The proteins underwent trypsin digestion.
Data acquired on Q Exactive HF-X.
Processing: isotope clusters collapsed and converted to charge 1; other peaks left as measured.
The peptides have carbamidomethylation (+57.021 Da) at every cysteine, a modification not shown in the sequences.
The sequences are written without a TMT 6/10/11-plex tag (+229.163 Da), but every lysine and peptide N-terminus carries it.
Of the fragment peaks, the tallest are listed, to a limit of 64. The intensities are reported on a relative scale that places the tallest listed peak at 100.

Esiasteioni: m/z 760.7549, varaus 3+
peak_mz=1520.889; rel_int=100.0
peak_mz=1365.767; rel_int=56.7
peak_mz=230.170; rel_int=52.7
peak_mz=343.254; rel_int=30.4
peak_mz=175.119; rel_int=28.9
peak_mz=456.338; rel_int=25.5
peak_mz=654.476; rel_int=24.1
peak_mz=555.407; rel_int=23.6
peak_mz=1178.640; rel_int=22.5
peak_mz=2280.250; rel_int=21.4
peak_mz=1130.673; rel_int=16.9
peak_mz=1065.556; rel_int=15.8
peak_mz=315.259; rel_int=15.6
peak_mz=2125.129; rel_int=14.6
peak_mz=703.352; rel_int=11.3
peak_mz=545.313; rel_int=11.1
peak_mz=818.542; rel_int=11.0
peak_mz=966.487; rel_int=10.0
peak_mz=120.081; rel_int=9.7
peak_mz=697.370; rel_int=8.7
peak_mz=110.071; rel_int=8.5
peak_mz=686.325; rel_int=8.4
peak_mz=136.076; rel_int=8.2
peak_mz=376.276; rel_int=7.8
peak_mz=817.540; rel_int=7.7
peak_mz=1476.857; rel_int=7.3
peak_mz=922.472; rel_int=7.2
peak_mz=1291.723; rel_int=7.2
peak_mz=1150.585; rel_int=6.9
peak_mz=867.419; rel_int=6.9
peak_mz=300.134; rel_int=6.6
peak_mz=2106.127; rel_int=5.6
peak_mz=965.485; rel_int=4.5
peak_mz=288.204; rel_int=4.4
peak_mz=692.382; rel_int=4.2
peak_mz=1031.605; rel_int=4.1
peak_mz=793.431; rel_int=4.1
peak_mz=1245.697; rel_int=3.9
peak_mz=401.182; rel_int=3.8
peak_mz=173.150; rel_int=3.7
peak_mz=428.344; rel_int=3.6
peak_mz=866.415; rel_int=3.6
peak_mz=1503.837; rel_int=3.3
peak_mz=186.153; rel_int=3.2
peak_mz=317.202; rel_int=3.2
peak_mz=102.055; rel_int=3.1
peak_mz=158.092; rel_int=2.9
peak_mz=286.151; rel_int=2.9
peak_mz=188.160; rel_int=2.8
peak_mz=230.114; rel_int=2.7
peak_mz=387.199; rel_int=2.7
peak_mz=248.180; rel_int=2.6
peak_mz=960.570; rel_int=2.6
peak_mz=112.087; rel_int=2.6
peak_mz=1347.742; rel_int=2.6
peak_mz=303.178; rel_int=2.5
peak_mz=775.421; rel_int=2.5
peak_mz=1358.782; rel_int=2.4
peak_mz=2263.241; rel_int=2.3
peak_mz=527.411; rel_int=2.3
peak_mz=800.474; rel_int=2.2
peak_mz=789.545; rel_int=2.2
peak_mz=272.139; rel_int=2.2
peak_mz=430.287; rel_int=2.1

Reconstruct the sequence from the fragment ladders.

Charge 3+ and m/z 760.7549 put the neutral mass of the precursor at 2279.243 Da.

y ions in order from the C-terminus, measured from water plus a proton (19.018):
y1 175.119: +156.101 = R
y 960.570: +785.451 = an unresolved gap
y 1031.605: +71.035 = A
y 1130.673: +99.068 = V
y 1245.697: +115.024 = D
y 1358.782: +113.085 = L/I
From the last y ion up to MH+: 921.47 = an unresolved gap

From the N-terminus, the b series, with one proton (1.007) as its origin:
b1 317.202: +316.195 = S with the terminal +229.16
b2 430.287: +113.085 = L/I
b3 545.313: +115.026 = D
b4 692.382: +147.069 = F
b5 793.431: +101.049 = T
b6 922.472: +129.041 = E
b8 1150.585: +228.113 = possibly D + L/I, or E + V, or M + P
b 2106.127: +955.542 = an unresolved gap
(MH+ - H2O) less the final b ion: 156.11 = R

These steps get as far as SLDFTELDVA{785.451}R, leaving the gaps open. L stands for leucine or isoleucine, which have the same mass.

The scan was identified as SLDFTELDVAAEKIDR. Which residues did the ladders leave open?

AEK(+229.16)ID weighs 785.449, for the gap of 785.451.
Whole peptide: calculated 2279.241 Da, measured 2279.243.

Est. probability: 0.99
Fragment matches: 102.055 (Imm-E) | 112.087 (Imm-R-NH3) | 120.081 (Imm-F) | 158.092 (y1-NH3) | 175.119 (y1) | 230.170 (intact tag) | 317.202 (b1) | 430.287 (b2) | 545.313 (b3) | 692.382 (b4) | 775.421 (b5-H2O) | 793.431 (b5) | 922.472 (b6) | 960.570 (y6) | 1031.605 (y7) | 1130.673 (y8) | 1150.585 (b8) | 1245.697 (y9) | 1358.782 (y10) | 2106.127 (b15) | 2280.250 (parent)